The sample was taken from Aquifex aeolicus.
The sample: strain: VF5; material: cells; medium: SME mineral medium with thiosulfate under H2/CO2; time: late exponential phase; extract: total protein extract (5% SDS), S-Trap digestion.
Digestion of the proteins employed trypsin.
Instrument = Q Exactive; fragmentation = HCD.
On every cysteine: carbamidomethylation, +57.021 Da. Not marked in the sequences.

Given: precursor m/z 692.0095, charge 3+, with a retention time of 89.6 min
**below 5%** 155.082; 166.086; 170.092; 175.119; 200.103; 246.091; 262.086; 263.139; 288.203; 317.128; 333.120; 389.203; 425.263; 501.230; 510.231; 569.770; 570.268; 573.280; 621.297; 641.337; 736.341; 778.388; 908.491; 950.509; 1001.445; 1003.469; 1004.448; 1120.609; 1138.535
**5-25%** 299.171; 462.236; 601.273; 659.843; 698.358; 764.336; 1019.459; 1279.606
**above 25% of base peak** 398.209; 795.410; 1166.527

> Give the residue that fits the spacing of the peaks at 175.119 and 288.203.
Gap of 113.084 observed, consistent with residue mass 113.084 for leucine or isoleucine (L/I).

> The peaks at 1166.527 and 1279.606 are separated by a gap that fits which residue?
It works out to 113.079, which fits leucine or isoleucine (L/I) (residue mass 113.084).

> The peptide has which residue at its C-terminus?
Arginine, symbol R.

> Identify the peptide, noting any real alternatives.
YAQTHYPSAFIPGSEHLR, 0.99

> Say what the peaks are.
175.119 y1 +R, 288.203 y2 +L, 425.263 y3 +H, 641.337 y5 +SE, 698.358 y6 +G, 795.410 y7 +P, 398.209 y7^2+, 908.491 y8 +I, 601.273 b5, 764.336 b6 +Y, 1019.459 b9 +PSA, 510.231 b9^2+, 1166.527 b10 +F, 1279.606 b11 +I, 778.388 y7-NH3, 389.203 y7-H2O^2+, 1001.445 b9-H2O, 501.230 b9-H2O^2+, 573.280 a5, 736.341 a6, 1138.535 a10, 155.082 int. PG, 200.103 int. AQ, 621.297 int. PGSEHL